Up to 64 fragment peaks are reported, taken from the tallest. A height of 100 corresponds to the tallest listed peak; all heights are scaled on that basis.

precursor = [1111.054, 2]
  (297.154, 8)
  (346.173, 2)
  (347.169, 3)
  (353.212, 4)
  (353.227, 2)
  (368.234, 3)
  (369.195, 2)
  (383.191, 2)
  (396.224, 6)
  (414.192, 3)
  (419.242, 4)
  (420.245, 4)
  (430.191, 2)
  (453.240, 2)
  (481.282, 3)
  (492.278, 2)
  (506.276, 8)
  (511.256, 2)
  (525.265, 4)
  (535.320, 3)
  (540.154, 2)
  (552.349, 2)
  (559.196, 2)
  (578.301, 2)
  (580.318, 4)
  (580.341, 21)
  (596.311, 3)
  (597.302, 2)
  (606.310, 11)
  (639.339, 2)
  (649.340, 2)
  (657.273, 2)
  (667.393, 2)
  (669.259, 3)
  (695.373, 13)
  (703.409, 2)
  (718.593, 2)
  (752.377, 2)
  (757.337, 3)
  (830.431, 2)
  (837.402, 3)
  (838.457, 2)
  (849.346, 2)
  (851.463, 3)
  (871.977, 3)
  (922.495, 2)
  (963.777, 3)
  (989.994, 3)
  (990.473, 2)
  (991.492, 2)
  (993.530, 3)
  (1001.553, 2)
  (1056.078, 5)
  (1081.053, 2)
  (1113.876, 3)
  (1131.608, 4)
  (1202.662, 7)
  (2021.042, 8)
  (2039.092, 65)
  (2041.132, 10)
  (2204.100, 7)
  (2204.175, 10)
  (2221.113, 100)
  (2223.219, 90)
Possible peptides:
1) LEGPAGAVQSAYQIMVASTAEK 0.60
Annotation:
  (297.154, 8) none
  (346.173, 2) none
  (347.169, 3) none
  (353.212, 4) none
  (353.227, 2) none
  (368.234, 3) none
  (369.195, 2) none
  (383.191, 2) none
  (396.224, 6) none
  (414.192, 3) none
  (419.242, 4) none
  (420.245, 4) none
  (430.191, 2) none
  (453.240, 2) none
  (481.282, 3) none
  (492.278, 2) none
  (506.276, 8) none
  (511.256, 2) none
  (525.265, 4) b6
  (535.320, 3) none
  (540.154, 2) none
  (552.349, 2) none
  (559.196, 2) none
  (578.301, 2) b7-H2O
  (580.318, 4) none
  (580.341, 21) none
  (596.311, 3) b7
  (597.302, 2) none
  (606.310, 11) y6
  (639.339, 2) none
  (649.340, 2) none
  (657.273, 2) none
  (667.393, 2) none
  (669.259, 3) none
  (695.373, 13) b8
  (703.409, 2) none
  (718.593, 2) none
  (752.377, 2) none
  (757.337, 3) none
  (830.431, 2) none
  (837.402, 3) none
  (838.457, 2) none
  (849.346, 2) none
  (851.463, 3) none
  (871.977, 3) none
  (922.495, 2) none
  (963.777, 3) none
  (989.994, 3) y20^2
  (990.473, 2) none
  (991.492, 2) none
  (993.530, 3) none
  (1001.553, 2) none
  (1056.078, 5) none
  (1081.053, 2) none
  (1113.876, 3) none
  (1131.608, 4) none
  (1202.662, 7) none
  (2021.042, 8) none
  (2039.092, 65) none
  (2041.132, 10) none
  (2204.100, 7) none
  (2204.175, 10) none
  (2221.113, 100) precursor
  (2223.219, 90) none

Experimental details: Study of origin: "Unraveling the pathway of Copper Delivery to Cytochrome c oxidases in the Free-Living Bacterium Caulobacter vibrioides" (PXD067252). Sample organism: Caulobacter vibrioides NA1000. Sample details: strain: NA1000; material: whole cells. The peptides come from proteins digested with trypsin. The mass spectrometer was timsTOF Pro.